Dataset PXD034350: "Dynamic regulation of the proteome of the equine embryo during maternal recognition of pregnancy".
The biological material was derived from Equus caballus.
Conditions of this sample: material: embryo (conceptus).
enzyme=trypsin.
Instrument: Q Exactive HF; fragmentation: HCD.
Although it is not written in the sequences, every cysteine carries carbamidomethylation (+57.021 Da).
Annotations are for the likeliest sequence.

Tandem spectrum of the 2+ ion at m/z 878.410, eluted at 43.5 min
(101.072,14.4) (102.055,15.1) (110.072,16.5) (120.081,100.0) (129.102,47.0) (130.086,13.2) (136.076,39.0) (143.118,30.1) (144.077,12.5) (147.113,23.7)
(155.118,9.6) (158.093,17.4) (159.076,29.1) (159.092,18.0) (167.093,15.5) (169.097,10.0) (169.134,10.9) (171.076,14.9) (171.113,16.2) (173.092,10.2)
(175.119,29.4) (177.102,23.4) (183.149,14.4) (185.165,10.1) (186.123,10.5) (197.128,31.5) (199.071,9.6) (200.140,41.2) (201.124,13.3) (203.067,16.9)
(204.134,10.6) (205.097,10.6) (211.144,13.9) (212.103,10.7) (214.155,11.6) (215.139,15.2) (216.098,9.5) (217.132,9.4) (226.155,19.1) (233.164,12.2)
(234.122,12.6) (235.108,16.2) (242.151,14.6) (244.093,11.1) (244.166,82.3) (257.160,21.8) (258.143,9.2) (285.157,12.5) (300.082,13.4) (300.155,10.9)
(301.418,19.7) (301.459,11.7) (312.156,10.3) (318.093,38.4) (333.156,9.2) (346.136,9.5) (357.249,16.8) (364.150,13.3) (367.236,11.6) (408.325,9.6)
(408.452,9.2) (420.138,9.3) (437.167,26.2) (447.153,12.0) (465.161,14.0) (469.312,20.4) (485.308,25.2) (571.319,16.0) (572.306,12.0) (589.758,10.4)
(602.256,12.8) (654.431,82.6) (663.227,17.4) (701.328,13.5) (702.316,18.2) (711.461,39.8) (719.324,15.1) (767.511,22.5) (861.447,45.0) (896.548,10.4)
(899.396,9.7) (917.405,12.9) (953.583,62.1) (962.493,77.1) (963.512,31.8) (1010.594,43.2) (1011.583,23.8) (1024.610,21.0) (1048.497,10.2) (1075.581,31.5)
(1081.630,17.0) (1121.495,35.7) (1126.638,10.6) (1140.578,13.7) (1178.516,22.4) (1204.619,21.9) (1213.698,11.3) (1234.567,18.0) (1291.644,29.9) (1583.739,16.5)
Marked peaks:
immonium F 120.081
y_2 244.166
y_9 962.493
y_1-18 129.102
y_8 861.447
b_3 318.093
y_10 1075.581
y_12 1291.644
a_4 437.167
y_4 485.308
y_1 147.113
y_11 1204.619
y_2-18 226.155
b_6-18 663.227
b_2 203.067
y_3 357.249
immonium E 102.055
immonium Q 101.072
b_4 465.161
b_3-18 300.082
FSE internal 364.150
y_1-17 130.086
b_4-18 447.153
FSE-18 internal 346.136
TGG internal 216.098
Possible identities:
1. SN[Deamidated]DFSEITGGFDQLPK 0.98
Mods: deamidation on N2
Calculated monoisotopic mass: 1754.7999 Da
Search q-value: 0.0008
Organism: Equus caballus
Observed mass: 1754.805 Da
Order not fixed by the main ion series: S1-N2, G9-D12